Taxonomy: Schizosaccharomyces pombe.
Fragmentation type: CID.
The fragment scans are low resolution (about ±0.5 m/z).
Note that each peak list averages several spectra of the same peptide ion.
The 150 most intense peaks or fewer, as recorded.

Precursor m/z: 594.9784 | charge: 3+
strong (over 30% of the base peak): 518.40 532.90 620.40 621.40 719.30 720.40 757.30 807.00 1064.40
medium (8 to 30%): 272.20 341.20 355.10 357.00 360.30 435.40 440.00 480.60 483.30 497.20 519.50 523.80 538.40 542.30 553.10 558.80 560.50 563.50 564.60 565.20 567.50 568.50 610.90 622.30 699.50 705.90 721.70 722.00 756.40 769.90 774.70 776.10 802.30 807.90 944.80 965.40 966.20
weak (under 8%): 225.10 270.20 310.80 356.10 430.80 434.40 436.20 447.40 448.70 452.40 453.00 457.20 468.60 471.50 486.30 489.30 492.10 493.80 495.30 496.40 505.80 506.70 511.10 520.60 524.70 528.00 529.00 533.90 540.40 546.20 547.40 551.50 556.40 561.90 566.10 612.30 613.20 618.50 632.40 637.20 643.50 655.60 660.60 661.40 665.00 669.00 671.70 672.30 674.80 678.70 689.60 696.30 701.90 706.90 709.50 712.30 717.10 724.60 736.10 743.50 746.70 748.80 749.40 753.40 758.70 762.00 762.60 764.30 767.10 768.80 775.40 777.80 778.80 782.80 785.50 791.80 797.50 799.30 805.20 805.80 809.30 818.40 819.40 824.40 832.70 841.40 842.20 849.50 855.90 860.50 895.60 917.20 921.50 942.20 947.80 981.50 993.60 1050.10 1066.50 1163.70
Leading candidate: AVVASNIM(ox)YVVGQYPR, 99%
Chemical formula: C80H127N21O23S | Intensity explained: 46% | Cleavages seen: 12 of 15 | Source protein: Exportin-1 (xpo1, P14068) | Order taken from the database: A1-V2, S5-N6, P15-R16
Peaks accounted for: b3 270.20 | y2 272.20 | b4 341.20 | y6^2 360.30 | y3 435.40 | y3 M+1 436.20 | b9^2 483.30 | b10-H2O^2 523.80 | b10^2 532.90 | b6 542.30 | y4 563.50 | y9^2 565.20 | b12^2 610.90 | y5 620.40 | y6 719.30 | y6 M+1 720.40 | y12^2 722.00 | b14^2 756.40 | y13^2 757.30 | b8 802.30 | y14^2 807.00 | y7 818.40 | y7 M+1 819.40 | b9 965.40 | y8 981.50 | b10 1064.40 | b11 1163.70